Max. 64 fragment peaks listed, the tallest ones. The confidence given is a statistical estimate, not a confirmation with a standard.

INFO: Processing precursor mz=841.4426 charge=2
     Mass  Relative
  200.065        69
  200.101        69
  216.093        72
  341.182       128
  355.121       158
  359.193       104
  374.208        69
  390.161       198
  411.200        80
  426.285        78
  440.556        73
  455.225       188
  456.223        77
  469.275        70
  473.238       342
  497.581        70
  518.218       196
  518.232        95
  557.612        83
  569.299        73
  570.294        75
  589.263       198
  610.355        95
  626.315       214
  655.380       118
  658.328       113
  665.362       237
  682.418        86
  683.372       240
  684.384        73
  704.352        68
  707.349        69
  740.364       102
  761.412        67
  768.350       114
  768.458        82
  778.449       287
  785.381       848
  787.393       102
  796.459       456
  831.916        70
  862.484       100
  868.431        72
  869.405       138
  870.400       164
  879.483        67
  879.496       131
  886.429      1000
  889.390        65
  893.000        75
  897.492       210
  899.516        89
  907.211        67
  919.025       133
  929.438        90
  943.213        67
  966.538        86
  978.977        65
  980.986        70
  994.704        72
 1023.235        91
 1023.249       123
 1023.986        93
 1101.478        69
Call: SVATNPIITPVAQENQ, very high
Monoisotopic mass: 1680.8683 Da
Matched intensity: 59%
Bonds covered: 9 of 15
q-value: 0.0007
Taxon: Mus musculus
Observed mass: 1680.871 Da
Residues the ladder does not order: S1-T4, P10-V11, E14-Q16
Fragment ions: 390.161 y3, 518.218 y4, 589.263 y5, 785.381 y7, 886.429 y8, 359.193 b4, 473.238 b5, 570.294 b6, 683.372 b7, 796.459 b8, 897.492 b9, 768.350 y7-NH3, 868.431 y8-H2O, 869.405 y8-NH3, 341.182 b4-H2O, 455.225 b5-H2O, 665.362 b7-H2O, 778.449 b8-H2O, 879.496 b9-H2O, 655.380 a7, 200.101 internal-AQ

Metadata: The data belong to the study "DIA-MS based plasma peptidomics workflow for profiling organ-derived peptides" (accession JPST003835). Source organism: Mus musculus. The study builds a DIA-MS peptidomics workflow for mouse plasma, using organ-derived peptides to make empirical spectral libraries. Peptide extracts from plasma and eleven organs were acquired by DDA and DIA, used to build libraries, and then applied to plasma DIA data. No protease was added before measurement. Run on timsTOF HT.